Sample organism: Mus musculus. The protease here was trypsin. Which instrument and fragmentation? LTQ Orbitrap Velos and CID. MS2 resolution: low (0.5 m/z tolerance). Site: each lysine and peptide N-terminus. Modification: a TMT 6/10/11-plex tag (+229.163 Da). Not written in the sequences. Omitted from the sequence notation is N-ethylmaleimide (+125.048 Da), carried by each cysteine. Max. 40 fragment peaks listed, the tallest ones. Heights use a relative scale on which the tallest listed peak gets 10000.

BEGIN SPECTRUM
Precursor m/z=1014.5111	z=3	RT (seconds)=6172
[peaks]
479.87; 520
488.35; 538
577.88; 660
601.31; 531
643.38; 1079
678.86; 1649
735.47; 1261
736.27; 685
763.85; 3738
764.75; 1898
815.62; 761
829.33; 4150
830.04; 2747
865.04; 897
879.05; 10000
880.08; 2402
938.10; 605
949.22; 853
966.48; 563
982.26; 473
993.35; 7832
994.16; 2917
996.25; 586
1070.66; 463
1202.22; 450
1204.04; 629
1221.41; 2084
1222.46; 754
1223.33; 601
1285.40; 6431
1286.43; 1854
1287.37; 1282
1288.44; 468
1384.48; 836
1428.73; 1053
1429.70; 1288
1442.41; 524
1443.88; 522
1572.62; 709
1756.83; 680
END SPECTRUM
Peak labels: 479.87 [b4(2+)], 488.35 [b2], 577.88 [b6(2+)], 601.31 [b3], 643.38 [b7(2+) or y9(2+)], 678.86 [b8(2+)], 735.47 [b9(2+)], 763.85 [b10(2+)], 829.33 [b11(2+)], 879.05 [b12(2+) or y14(2+)], 1221.41 [y18(2+)], 1285.40 [y9], 1286.43 [y9 iso1], 1384.48 [y10], 1572.62 [y12]
Likeliest peptide: EEIKPVMALGMVPM[Oxidation]CSYQMER
Confidence in the match: 65%
Close rivals: EEIKPVMALGMVPMCSYQM[Oxidation]ER [30%]
Protein: Carnitine O-palmitoyltransferase 1, muscle isoform (Cpt1b, Q924X2)
Organism: Mus musculus